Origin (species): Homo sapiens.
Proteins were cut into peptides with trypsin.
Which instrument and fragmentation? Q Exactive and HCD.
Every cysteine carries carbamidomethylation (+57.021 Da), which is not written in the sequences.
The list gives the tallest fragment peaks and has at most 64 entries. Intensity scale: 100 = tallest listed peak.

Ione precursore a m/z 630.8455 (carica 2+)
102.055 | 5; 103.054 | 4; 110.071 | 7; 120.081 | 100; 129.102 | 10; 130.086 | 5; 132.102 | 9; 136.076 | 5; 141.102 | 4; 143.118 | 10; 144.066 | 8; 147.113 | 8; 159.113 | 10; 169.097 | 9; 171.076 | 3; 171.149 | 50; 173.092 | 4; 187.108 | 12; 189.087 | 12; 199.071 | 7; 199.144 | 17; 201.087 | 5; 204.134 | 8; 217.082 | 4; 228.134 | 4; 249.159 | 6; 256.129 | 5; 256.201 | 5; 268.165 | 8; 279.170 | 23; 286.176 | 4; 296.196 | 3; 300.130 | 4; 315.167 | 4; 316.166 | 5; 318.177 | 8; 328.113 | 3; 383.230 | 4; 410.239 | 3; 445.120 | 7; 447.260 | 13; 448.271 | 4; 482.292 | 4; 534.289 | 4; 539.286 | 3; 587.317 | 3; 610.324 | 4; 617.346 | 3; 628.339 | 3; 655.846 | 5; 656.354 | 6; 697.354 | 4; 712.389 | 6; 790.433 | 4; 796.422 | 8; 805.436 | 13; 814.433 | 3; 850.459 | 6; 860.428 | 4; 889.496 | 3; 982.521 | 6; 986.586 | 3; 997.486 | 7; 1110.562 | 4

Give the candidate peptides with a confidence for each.
VSVQLEASPAFL
Estimated probability: 0.99

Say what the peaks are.
102.055 imm. E
120.081 imm. F
132.102 y1
159.113 a2
169.097 b2-H2O
173.092 internal-EA-CO
187.108 b2
201.087 internal-EA
228.134 internal-VQ
256.129 internal-ASP
268.165 b3-H2O
279.170 y2
286.176 b3
315.167 internal-SVQ
316.166 internal-PAF
447.260 y4
534.289 y5
587.317 y6-H2O
796.422 b8-H2O
814.433 b8
982.521 b10

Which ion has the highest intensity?
The signal at m/z 120.081 corresponds to imm. F, namely the immonium ion of phenylalanine.

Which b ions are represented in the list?
b2, b3, b8 and b10.